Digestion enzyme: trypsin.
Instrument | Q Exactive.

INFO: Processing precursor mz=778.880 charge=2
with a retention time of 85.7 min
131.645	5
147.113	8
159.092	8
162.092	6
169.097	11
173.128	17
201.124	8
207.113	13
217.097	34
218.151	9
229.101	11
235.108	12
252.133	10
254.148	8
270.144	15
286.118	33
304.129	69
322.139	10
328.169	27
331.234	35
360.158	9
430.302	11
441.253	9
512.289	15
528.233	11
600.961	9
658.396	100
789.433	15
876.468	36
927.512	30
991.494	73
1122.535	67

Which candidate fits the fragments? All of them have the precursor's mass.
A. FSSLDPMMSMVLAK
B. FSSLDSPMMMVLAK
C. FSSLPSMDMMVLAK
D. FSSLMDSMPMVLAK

Answer: D (FSSLMDSMPMVLAK).

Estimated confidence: 99%
Fragment matches: 147.113: y1; 201.124: y2-NH3; 207.113: a2; 217.097: b2-H2O; 218.151: y2; 229.101: internal-MP; 235.108: b2; 304.129: b3-H2O; 322.139: b3; 328.169: internal-PMV; 331.234: y3; 360.158: internal-LMD; 430.302: y4; 441.253: internal-PMVL; 512.289: internal-PMVLA; 658.396: y6; 789.433: y7; 876.468: y8; 991.494: y9; 1122.535: y10